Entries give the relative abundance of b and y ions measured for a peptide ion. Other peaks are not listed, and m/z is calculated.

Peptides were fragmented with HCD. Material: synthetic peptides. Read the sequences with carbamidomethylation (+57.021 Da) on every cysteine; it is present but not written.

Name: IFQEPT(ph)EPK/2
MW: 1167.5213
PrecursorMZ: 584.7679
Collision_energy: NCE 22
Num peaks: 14
147.113 20 y1
244.166 260 y2
261.160 999 b2
326.141 60 y5^2+
373.208 40 y3
389.218 519 b3
454.692 689 y7^2+
518.261 500 b4
528.226 529 y8^2+
651.275 599 y5
780.318 430 y6
908.376 629 y7
925.370 70 b7
1055.444 240 y8

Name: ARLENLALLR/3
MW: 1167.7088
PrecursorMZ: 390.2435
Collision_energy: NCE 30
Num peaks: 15
175.119 390 y1
201.147 40 y3^2+
228.146 50 b2
235.640 10 b4^2+
288.203 360 y2
292.661 30 b5^2+
341.230 40 b3
349.203 10 b6^2+
401.287 999 y3
470.272 220 b4
472.324 769 y4
584.315 989 b5
585.408 40 y5
697.399 240 b6
768.436 40 b7

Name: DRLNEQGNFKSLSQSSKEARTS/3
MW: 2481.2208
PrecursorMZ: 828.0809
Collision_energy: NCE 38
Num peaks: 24
272.135 140 b2
363.199 80 y3
434.236 629 y4
499.262 240 b4
537.752 90 b9^2+
540.768 180 y10^2+
563.278 310 y5
597.310 140 y11^2+
628.305 519 b5
640.826 90 y12^2+
645.315 829 b11^2+
691.373 270 y6
701.857 150 b12^2+
756.363 470 b6
778.405 529 y7
813.385 430 b7
865.437 979 y8
927.428 999 b8
993.496 619 y9
1074.496 669 b9
1080.528 889 y10
1193.612 490 y11
1202.591 140 b10
1280.644 669 y12

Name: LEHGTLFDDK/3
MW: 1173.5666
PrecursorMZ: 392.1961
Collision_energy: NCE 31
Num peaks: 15
147.113 370 y1
190.600 20 b3^2+
262.140 999 y2
262.621 50 y4^2+
269.635 10 b5^2+
377.167 509 y3
380.193 110 b3
437.214 90 b4
466.727 40 y8^2+
524.235 500 y4
538.262 280 b5
637.319 80 y5
651.346 100 b6
738.367 20 y6
795.388 110 y7

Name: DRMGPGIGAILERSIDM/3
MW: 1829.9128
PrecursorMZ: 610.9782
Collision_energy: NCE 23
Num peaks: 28
150.058 230 y1
265.085 519 y2
364.181 50 b7^2+
378.169 20 y3
392.692 120 b8^2+
428.211 360 b9^2+
432.218 110 y7^2+
460.197 10 b4
465.201 30 y4
484.753 350 b10^2+
488.760 80 y8^2+
524.279 20 y9^2+
541.295 170 b11^2+
552.790 40 y10^2+
605.816 60 b12^2+
614.271 50 b6
621.302 100 y5
683.867 150 b13^2+
727.356 220 b7
750.345 360 y6
783.925 999 b15^2+
841.438 549 b16^2+
855.414 390 b9
863.429 500 y7
968.498 160 b10
976.513 100 y8
1047.550 20 y9
1104.572 40 y10